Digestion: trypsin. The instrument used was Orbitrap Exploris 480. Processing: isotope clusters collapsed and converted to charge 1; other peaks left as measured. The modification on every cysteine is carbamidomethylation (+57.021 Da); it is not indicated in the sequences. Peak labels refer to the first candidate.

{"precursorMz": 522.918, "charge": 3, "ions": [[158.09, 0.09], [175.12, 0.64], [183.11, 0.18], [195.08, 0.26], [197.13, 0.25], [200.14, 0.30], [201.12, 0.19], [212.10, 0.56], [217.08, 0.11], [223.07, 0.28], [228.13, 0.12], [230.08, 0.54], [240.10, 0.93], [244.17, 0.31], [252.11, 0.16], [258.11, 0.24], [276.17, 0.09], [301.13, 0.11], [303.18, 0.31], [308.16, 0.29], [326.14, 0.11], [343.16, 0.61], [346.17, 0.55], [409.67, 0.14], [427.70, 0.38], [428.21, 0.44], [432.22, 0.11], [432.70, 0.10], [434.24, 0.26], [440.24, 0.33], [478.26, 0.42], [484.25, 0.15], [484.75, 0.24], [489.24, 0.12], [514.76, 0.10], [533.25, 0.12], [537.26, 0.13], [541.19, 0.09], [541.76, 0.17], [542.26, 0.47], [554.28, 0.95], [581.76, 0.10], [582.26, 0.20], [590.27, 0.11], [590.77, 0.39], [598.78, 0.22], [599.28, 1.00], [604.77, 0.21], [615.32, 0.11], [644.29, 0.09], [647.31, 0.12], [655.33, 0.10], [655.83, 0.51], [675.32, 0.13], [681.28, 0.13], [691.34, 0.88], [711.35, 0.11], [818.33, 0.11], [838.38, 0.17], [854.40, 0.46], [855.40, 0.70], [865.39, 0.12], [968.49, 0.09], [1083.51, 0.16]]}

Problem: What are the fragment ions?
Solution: y1-NH3 = 158.09, y1 = 175.12, b2-H2O = 240.10, b2 = 258.11, y2 = 303.18, LND internal = 343.16, y5++ = 346.17, y6++ = 427.70, y3 = 440.24, y7++ = 484.25, y8-NH3++ = 533.25, y4-NH3 = 537.26, y8++ = 541.76, y4 = 554.28, b5-H2O = 582.26, y9-NH3++ = 590.27, y9++ = 598.78, y10++ = 655.33, y5 = 691.34, y6 = 854.40

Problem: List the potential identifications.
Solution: EQLNDLYHNHQR
Posterior probability: 99%

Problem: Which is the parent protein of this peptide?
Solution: DNA repair protein RAD50 (RAD50, Q92878), residues 302 to 313.

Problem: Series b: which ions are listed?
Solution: b2.

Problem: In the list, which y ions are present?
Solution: y1, y2, y3, y4, y5, y6, y7, y8, y9 and y10.

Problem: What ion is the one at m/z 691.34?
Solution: The identity of the m/z 691.34 peak is y5: the last 5 residues (HNHQR), charge 1+.